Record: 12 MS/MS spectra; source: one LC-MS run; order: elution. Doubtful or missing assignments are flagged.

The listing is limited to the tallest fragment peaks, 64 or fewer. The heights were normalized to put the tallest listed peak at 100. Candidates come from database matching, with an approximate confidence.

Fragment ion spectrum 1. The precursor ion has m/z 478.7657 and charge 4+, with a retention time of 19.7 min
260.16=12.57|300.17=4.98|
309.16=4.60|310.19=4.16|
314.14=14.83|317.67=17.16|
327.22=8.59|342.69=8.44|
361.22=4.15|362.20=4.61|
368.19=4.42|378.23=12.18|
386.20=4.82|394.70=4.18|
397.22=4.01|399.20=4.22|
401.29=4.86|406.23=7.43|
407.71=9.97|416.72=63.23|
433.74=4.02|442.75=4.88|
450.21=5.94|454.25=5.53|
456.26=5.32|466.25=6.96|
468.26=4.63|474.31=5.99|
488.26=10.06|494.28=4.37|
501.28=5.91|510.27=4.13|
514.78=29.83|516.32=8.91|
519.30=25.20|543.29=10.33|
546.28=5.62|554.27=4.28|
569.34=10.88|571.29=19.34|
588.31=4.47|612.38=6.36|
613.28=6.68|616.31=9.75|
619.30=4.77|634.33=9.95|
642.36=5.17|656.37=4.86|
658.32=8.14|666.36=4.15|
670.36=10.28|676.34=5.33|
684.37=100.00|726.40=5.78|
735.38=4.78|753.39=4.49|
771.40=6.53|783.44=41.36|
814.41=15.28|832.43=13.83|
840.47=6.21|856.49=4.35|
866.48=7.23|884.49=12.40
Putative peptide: IGRIEDVTPVPTDSTRR
How sure: firm
Error: +8.5 ppm; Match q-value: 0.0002
Peak assignments: 260.16 -> y4++, 309.16 -> y5-NH3++, 310.19 -> b3-NH3, 314.14 -> int(PTD), 317.67 -> y5++, 327.22 -> b3, 342.69 -> b6++, 368.19 -> y6++, 407.71 -> y7-H2O++, 416.72 -> y7++, 433.74 -> b8-H2O++, 442.75 -> b8++, 456.26 -> int(GRIE), 466.25 -> y8++, 514.78 -> y9++, 519.30 -> y4, 569.34 -> b5, 634.33 -> y5, 656.37 -> a6, 658.32 -> int(PTDSTR), 666.36 -> b6-H2O, 684.37 -> b6, 735.38 -> y6, 783.44 -> b7, 814.41 -> y7-H2O, 832.43 -> y7, 856.49 -> a8, 866.48 -> b8-H2O, 884.49 -> b8

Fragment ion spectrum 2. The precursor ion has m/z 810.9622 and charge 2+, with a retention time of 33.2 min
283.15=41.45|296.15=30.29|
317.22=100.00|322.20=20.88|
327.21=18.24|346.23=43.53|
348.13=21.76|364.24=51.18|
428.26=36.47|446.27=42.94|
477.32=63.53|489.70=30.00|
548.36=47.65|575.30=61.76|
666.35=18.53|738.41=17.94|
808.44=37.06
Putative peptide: HLLLAIRNDEEIGK
How sure: tentative
Alternative assignments: HLLLAIRNDEELGK - tentative
Mass alone cannot separate the I and L versions.
Peak assignments, taking the likeliest candidate: 317.22 -> y3, 346.23 -> b3-H2O, 364.24 -> b3, 428.26 -> y4-H2O, 446.27 -> y4, 477.32 -> b4, 548.36 -> b5

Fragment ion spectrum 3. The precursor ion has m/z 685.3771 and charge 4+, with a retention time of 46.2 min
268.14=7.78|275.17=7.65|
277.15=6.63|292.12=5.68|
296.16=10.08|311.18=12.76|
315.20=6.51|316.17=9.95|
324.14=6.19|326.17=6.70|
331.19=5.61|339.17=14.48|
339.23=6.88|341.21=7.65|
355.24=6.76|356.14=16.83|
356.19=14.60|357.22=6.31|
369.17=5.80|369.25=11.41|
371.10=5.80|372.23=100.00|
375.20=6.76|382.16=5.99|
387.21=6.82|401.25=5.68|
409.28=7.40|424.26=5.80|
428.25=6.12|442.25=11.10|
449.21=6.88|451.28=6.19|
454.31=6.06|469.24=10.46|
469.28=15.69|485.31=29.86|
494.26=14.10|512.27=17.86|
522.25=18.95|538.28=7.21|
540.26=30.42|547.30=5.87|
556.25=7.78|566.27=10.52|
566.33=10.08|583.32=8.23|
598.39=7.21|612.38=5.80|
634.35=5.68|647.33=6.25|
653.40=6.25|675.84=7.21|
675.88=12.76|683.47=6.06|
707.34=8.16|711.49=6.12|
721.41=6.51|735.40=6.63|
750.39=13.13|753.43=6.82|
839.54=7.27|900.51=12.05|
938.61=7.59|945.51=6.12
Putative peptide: AIAIMSHPIPNTNESHSVQIILPQK
How sure: good
Error: +7.6 ppm; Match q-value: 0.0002
Peak assignments: 275.17 -> y2, 356.14 -> int(MSH), 369.25 -> b4, 372.23 -> y3, 428.25 -> int(SVQI), 454.31 -> int(VQII), 485.31 -> y4, 598.39 -> y5, 711.49 -> y6, 839.54 -> y7, 938.61 -> y8

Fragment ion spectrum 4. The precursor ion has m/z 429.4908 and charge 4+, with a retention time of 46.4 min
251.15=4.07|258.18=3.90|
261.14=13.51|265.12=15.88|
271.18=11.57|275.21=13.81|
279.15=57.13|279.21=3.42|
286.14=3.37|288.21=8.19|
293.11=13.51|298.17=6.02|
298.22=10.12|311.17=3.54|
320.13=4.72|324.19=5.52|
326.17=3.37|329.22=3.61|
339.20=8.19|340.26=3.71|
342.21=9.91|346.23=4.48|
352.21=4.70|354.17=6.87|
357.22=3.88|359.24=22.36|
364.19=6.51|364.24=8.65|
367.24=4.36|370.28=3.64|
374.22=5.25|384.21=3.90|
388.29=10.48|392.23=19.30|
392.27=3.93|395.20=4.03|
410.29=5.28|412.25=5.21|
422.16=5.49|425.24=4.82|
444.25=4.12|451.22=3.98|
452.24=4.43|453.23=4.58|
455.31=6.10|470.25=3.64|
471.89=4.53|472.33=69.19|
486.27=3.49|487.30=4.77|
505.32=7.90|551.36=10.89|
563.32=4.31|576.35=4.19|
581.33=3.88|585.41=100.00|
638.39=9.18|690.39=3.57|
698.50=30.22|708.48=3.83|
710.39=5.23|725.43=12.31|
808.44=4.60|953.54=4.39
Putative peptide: YEEIVKEVSSYLKK
How sure: firm
Error: +8.8 ppm; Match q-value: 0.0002
Peak assignments: 258.18 -> y2-NH3, 265.12 -> a2, 275.21 -> y2, 293.11 -> b2, 388.29 -> y3, 422.16 -> b3, 551.36 -> y4, 638.39 -> y5, 725.43 -> y6, 953.54 -> y8

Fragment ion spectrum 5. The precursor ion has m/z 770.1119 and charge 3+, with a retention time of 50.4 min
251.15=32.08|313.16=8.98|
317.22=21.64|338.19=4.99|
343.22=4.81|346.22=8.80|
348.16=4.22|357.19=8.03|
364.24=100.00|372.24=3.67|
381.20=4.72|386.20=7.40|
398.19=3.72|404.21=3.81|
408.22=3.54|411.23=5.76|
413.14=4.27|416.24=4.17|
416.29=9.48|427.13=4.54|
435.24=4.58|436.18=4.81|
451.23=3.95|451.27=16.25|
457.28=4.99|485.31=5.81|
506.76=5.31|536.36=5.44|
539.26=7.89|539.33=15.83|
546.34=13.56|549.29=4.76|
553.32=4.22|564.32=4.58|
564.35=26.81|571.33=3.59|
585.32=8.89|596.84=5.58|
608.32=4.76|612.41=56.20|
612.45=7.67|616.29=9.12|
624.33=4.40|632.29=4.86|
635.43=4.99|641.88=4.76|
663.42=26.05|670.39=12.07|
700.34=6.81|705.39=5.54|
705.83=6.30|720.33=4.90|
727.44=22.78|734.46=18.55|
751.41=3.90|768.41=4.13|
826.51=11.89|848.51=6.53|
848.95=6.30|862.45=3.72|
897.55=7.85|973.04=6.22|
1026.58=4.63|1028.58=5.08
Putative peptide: IHLSLVANPSHLEAVDPVVIGK
How sure: firm
Error: +8.1 ppm; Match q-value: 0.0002
Peak assignments: 251.15 -> b2, 317.22 -> y3, 346.22 -> b3-H2O, 364.24 -> b3, 411.23 -> int(VDPV), 416.24 -> b8-NH3++, 416.29 -> y4, 435.24 -> int(PSHL), 451.23 -> int(HLEA), 451.27 -> b4, 536.36 -> a5, 546.34 -> b5-H2O, 564.35 -> b5, 585.32 -> b11++, 612.41 -> y6, 635.43 -> a6, 641.88 -> b12++, 663.42 -> b6, 727.44 -> y7, 734.46 -> b7, 826.51 -> y8, 848.51 -> b8, 848.95 -> b16++, 897.55 -> y9, 973.04 -> y19++, 1026.58 -> y10

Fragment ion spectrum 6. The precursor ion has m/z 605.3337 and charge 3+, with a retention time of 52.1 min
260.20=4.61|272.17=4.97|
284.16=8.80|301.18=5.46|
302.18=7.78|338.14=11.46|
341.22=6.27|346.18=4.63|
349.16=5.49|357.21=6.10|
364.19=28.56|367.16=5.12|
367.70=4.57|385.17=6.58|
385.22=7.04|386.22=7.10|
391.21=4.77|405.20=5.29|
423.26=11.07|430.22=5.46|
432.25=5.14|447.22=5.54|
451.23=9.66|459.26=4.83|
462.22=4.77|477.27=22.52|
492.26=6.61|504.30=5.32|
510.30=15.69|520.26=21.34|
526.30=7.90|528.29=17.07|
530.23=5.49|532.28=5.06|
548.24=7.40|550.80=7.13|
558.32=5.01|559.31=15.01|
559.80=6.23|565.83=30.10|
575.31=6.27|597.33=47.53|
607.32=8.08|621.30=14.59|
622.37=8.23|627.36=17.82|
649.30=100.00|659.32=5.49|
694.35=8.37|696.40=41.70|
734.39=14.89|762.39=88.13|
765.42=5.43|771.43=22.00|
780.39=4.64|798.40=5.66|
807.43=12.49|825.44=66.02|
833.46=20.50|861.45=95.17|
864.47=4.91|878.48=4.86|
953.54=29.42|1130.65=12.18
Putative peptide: ARYEEIVKEVSSYLK
How sure: firm
Error: +9.4 ppm; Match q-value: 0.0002
Peak assignments: 260.20 -> y2, 346.18 -> int(SYL-H2O), 357.21 -> int(VKE), 364.19 -> int(SYL), 391.21 -> b3, 423.26 -> y3, 477.27 -> y8++, 492.26 -> a4, 510.30 -> y4, 520.26 -> b4, 550.80 -> b9-H2O++, 559.80 -> b9++, 597.33 -> y5, 621.30 -> a5, 649.30 -> b5, 696.40 -> y6, 734.39 -> a6, 762.39 -> b6, 807.43 -> y7-H2O, 825.44 -> y7, 833.46 -> a7, 861.45 -> b7, 953.54 -> y8

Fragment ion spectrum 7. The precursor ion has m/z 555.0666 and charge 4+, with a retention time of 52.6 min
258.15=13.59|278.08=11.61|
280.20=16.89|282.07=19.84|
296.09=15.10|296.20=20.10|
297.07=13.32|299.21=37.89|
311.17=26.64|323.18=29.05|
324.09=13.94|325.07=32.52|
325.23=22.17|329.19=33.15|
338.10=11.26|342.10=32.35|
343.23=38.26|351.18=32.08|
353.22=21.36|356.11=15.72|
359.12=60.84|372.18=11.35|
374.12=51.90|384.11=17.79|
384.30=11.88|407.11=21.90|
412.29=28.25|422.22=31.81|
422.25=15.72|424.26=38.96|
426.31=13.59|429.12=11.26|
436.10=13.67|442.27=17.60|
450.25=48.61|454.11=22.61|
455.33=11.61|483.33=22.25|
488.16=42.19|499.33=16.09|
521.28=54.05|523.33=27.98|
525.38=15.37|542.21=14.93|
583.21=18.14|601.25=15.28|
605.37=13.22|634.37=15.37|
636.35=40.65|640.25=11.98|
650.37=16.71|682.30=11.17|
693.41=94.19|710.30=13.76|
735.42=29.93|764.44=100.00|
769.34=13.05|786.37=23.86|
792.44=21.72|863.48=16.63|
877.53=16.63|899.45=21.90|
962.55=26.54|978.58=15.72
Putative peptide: NDEELGKLLAGVTIAHGGVVPK
How sure: firm
Error: +9.4 ppm; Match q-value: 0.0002
Peak assignments: 258.15 -> int(GVT), 296.20 -> int(VVP), 299.21 -> int(LGK), 325.23 -> y3-H2O, 329.19 -> int(AGVT), 342.10 -> b3-NH3, 343.23 -> y3, 351.18 -> int(HGGV), 353.22 -> int(GVVP), 356.11 -> int(DEE-H2O), 359.12 -> b3, 372.18 -> int(EEL), 374.12 -> int(DEE), 412.29 -> int(LGKL), 426.31 -> int(KLLA), 488.16 -> b4, 499.33 -> y5, 601.25 -> b5, 693.41 -> y7, 764.44 -> y8, 769.34 -> b7-NH3, 786.37 -> b7, 877.53 -> y9, 899.45 -> b8, 978.58 -> y10

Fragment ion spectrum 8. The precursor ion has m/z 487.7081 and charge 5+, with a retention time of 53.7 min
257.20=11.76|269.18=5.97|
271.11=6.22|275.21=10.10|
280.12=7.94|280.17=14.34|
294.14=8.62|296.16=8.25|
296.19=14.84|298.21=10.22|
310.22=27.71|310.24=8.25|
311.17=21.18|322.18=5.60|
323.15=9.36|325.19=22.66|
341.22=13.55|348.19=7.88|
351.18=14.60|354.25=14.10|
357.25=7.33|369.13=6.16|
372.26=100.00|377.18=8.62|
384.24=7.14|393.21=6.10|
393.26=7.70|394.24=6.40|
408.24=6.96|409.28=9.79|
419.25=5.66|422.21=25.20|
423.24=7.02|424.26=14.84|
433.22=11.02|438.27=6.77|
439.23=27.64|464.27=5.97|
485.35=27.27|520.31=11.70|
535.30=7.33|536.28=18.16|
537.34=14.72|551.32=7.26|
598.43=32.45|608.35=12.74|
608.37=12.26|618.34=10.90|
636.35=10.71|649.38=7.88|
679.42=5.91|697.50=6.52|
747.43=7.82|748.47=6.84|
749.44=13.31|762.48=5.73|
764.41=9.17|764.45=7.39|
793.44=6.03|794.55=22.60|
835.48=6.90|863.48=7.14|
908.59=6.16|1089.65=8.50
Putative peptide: LLAGVTIAHGGVIPNINPVLLPKK
How sure: tentative
Alternative assignments: LLAGVTIAHGGVLPNINPVLLPKK - speculative
Mass alone cannot separate the I and L versions.
Peak assignments, taking the likeliest candidate: 257.20 -> y2-H2O, 275.21 -> y2, 298.21 -> b3, 310.22 -> int(VIP), 311.17 -> int(NPV), 323.15 -> int(AHGG), 325.19 -> int(IPN), 351.18 -> int(HGGV), 354.25 -> y3-H2O, 372.26 -> y3, 423.24 -> int(TIAH), 424.26 -> int(VIPN), 438.27 -> int(IPNI), 439.23 -> int(PNIN), 485.35 -> y4, 536.28 -> int(PNINP), 537.34 -> b6-H2O, 598.43 -> y5, 608.37 -> y11-NH3++, 697.50 -> y6, 794.55 -> y7, 908.59 -> y8, 1089.65 -> b12

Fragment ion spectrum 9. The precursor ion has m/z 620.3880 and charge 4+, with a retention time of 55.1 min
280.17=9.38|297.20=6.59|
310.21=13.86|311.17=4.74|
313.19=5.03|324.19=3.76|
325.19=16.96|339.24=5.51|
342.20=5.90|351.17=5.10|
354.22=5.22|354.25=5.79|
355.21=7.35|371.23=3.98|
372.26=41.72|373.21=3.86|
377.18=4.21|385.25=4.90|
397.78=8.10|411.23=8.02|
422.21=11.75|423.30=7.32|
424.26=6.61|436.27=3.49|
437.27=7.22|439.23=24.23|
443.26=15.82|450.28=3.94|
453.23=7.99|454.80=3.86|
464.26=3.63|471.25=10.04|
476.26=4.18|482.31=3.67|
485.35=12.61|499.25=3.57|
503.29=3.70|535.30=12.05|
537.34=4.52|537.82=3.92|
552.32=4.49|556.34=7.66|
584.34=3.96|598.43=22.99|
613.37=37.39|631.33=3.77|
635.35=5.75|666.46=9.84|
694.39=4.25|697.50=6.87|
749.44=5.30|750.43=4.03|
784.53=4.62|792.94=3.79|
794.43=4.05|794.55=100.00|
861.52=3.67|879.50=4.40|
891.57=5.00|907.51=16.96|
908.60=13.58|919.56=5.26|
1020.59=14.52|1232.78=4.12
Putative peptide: LLTGITIAHGGVIPNINPVLLPKK
How sure: good
Error: +5.3 ppm; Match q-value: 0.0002
Peak assignments: 310.21 -> b3-H2O, 311.17 -> int(NPV), 325.19 -> int(IPN), 339.24 -> int(LPK), 354.25 -> y3-H2O, 372.26 -> y3, 373.21 -> int(TGIT), 385.25 -> b4, 397.78 -> y7++, 423.30 -> int(PVLL), 424.26 -> int(VIPN), 439.23 -> int(PNIN), 454.80 -> y8++, 482.31 -> y13+++, 485.35 -> y4, 598.43 -> y5, 635.35 -> int(PNINPV), 697.50 -> y6, 794.55 -> y7, 891.57 -> y8-NH3, 908.60 -> y8, 1232.78 -> y11

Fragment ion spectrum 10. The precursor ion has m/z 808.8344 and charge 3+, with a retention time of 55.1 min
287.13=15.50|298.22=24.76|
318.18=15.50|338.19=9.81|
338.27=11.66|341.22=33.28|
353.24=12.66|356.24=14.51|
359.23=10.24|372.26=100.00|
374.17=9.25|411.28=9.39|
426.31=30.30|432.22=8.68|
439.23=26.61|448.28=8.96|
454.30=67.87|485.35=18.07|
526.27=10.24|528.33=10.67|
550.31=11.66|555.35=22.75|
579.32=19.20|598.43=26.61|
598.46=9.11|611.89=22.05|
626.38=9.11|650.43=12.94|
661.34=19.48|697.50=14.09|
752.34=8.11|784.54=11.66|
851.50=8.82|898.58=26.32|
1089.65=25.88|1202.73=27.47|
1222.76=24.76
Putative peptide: LLAGVTIAHGGVIPNINSVLLPKK
How sure: good
Error: +7.7 ppm; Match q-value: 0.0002
Peak assignments: 298.22 -> b3, 341.22 -> int(LAGV), 372.26 -> y3, 426.31 -> a5, 439.23 -> int(PNIN), 454.30 -> b5, 485.35 -> y4, 526.27 -> int(PNINS), 555.35 -> b6, 598.43 -> y5, 611.89 -> y11++, 650.43 -> b7-H2O, 697.50 -> y6, 784.54 -> y7, 898.58 -> y8, 1089.65 -> b12, 1202.73 -> b13, 1222.76 -> y11

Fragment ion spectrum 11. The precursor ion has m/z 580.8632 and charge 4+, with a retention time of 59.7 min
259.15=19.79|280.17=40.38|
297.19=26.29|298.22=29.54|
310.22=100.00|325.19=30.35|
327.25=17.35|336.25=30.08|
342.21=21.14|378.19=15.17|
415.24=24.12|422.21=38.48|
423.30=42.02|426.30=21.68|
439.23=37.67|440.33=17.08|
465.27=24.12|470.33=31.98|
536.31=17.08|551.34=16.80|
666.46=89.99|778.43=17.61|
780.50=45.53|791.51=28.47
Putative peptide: LLAGITIAHGGVIPNINPVLLPK
How sure: tentative
Peak assignments: 298.22 -> b3, 310.22 -> int(VIP), 325.19 -> int(IPN), 439.23 -> int(PNIN), 470.33 -> y4, 551.34 -> b6-H2O, 666.46 -> y6, 780.50 -> y7

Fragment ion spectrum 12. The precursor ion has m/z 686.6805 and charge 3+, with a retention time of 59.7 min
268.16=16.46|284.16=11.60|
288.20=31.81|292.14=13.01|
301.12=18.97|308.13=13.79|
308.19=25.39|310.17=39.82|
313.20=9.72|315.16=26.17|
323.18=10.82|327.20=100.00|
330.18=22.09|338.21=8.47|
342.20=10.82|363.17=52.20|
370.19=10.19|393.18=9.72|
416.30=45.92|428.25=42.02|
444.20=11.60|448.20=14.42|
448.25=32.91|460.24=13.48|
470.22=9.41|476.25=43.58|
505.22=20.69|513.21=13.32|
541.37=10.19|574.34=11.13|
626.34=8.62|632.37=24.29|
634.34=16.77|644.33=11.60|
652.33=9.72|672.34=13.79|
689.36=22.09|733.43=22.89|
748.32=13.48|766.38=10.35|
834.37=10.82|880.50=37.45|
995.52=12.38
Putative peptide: NVLTNFWGMDFTTDKLR
How sure: firm
Error: +7.6 ppm; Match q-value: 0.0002
Peak assignments: 288.20 -> y2, 310.17 -> b3-NH3, 327.20 -> b3, 363.17 -> int(TNF), 416.30 -> y3, 428.25 -> b4, 448.20 -> int(NFW), 476.25 -> int(LTNF), 505.22 -> int(NFWG), 632.37 -> y5, 672.34 -> b6-NH3, 689.36 -> b6, 733.43 -> y6, 880.50 -> y7, 995.52 -> y8

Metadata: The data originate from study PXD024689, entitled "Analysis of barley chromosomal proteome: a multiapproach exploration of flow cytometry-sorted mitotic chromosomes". organism=Hordeum vulgare. The study characterises the proteome of barley mitotic metaphase chromosomes purified by flow cytometric sorting, testing several nuclease-assisted protein extraction and peptide fractionation protocols. Enrichment of chromosomal proteins was assessed against the original root-tip homogenate and the chromosome-depleted fraction. Experimental condition: strain: Morex. Digestion enzyme: trypsin. Acquired on maXis.